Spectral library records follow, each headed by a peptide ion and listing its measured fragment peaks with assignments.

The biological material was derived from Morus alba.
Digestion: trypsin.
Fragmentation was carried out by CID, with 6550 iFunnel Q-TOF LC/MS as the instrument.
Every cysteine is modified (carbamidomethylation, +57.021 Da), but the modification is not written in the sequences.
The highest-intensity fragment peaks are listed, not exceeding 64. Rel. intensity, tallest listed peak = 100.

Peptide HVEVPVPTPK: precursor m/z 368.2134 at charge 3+
55.053 3
62.059 3
70.064 100 imm P
72.079 16 imm V
86.095 3
87.054 7
88.038 2
99.089 4
110.070 3 imm H
115.086 2
120.078 4
129.099 4
130.100 3
140.064 3
141.101 6
143.116 3
144.062 2
159.113 2
171.111 5
175.038 2
183.084 3
187.104 2
199.087 2
200.139 5
209.140 2 a(2)
215.132 3
215.548 3
218.076 2
221.634 9 y(4)^2
236.144 3
244.163 17 y(2)
246.170 2
281.652 12 b(5)^2
282.148 3
286.161 3
308.160 2
317.180 3
320.199 5
324.178 4
341.255 2
341.839 3
346.112 2
355.199 5
356.915 4
366.176 9 b(3)
381.191 6
395.009 2
403.234 5
417.215 2
421.049 2
424.254 13 y(4)-H2O
437.251 2 a(4)
437.739 3
442.266 26 y(4)
451.216 2
457.844 3
465.245 53 b(4)
466.759 3
469.213 2
516.309 5
541.331 3 y(5)
633.363 2
638.378 3 y(6)
661.356 8 b(6)
Estimated probability: 0.95

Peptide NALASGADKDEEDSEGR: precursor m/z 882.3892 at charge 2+
70.063 54
75.055 69
86.097 95 imm L/I
186.087 100 b(2)
191.177 19
210.514 11
232.142 60 y(2)
251.978 16
265.956 16
269.947 25
281.158 15 b(3)-H2O
282.137 15
361.195 24
370.214 48 b(4)
372.186 11
384.140 24
405.062 18
417.951 15
419.944 34
421.858 25
430.193 36 internal ADKD
448.219 49 y(4)
448.866 14
457.255 10
471.385 20
475.966 39
481.467 8
496.948 30
513.873 34
517.982 21
539.304 48
542.888 22
563.239 13 y(5)
573.357 8
605.556 12
641.227 17
669.722 20
683.283 35
713.297 17
771.318 20
789.861 42 y(15)^2
805.547 19
810.661 17
843.499 14
873.407 80
873.881 15 precursor-NH3^2
880.368 18
884.044 24
884.754 17
919.536 16
936.286 10
937.354 11
943.985 13
983.495 19
1064.437 18 y(9)
1179.446 16
1292.825 13
1307.559 10 y(12)
1308.519 15
1311.310 9
1316.521 25
1377.497 10
1465.610 23 y(14)
1466.130 21
Estimated probability: 0.99

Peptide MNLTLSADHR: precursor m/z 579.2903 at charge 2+
87.100 72
101.181 24
107.049 52
129.102 32
140.067 28
173.126 24
175.123 42
183.114 54
203.063 38
228.126 48
229.063 66 b(2)-NH3
246.077 40
252.150 31
285.122 26
312.180 39 y(2)
340.689 46
342.141 54
347.163 39
348.201 26
375.397 28
402.416 35
408.675 63
426.594 78
427.201 34 y(3)
431.270 29
432.222 33
435.848 29
437.669 42
443.188 100 b(4)-NH3
464.914 28
469.793 89
473.272 27
477.922 64
496.049 88
496.739 45
496.914 47
499.249 26
510.666 34
510.746 28
513.765 100 y(9)^2
514.135 78
532.755 31
534.039 35
534.521 27
534.803 29
549.230 36
561.604 37
561.774 51
570.900 28
571.270 31
585.276 52 y(5)
607.807 26
614.188 25
627.282 40
640.308 60
674.769 25
698.352 66 y(6)
782.393 40 y(7)-NH3
799.403 48 y(7)
823.436 31
846.416 37 b(8)
875.404 30
912.486 26 y(8)
930.503 41
Estimated probability: 0.99

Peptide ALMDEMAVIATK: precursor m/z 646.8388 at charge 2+
84.078 15
86.095 72 imm L/I
104.051 29 imm M
120.076 36
147.109 24
157.133 98 a(2)
158.088 12
169.131 23
185.127 100 b(2)
185.164 12
199.139 13
201.123 11
233.161 30
247.072 24
267.231 13
271.145 25
288.851 16
330.175 28
351.366 14
360.157 15 internal LMD
388.152 18
402.204 12
408.661 16
429.205 16
431.202 27 b(4)
443.258 12
486.601 24
489.260 19 y(9)^2
500.754 15
507.161 18 internal MDEM
508.211 15
517.578 14
545.672 11
546.214 25
552.786 15
554.768 37 y(10)^2
556.311 13
560.235 12 b(5)
561.363 20
577.517 11
578.854 20
602.386 18 y(6)
603.234 14
604.696 13
611.316 11 y(11)^2
624.463 15
631.260 11
633.304 15
637.851 13
638.332 11 precursor-NH3^2
638.817 12
640.960 25
657.733 25
690.343 12
714.383 12
733.620 33
734.425 21
801.054 16
862.477 17 y(8)
871.441 11
977.494 51 y(9)
1033.528 15
1108.540 54 y(10)
1109.528 13
Estimated probability: 0.90

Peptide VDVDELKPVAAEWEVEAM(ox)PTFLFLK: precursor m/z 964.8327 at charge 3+
70.065 46 imm P
72.079 48 imm V
115.088 32
129.102 45 y(1)-H2O
130.061 22
141.099 30
147.112 82 y(1)
159.092 100 imm W
171.114 49 internal VA
187.103 23 a(2)
197.110 22
201.119 19
214.090 22
245.079 20
247.107 23
260.195 83 y(2)
272.130 40
336.155 28
339.197 18
407.261 42 y(3)
457.218 31
459.171 71 internal DVDE
461.275 20
506.783 32 y(8)^2
558.233 55 b(5)
569.813 28
607.336 18
654.326 20
656.349 29 y(11)^2
671.324 23 b(6)
672.324 41
678.793 26
693.256 23
719.394 21
721.364 21
726.876 44 b(13)^2
727.363 24
734.871 25
761.330 20
768.360 18
791.387 46 b(14)^2
801.066 26
831.127 25
840.935 35 b(15)^2
865.517 96 y(7)
878.782 30
911.455 30
912.478 18
927.465 23
948.558 21
949.144 23
985.811 20
1012.551 43 y(8)
1015.458 31
1024.555 20
1066.587 26 b(10)
1083.578 64 y(9)
1137.608 18 b(11)
1212.625 29 y(10)
1266.651 62 b(12)
1311.686 46 y(11)
1440.752 20 y(12)
1518.149 19
1680.847 21 b(15)
Estimated probability: 0.99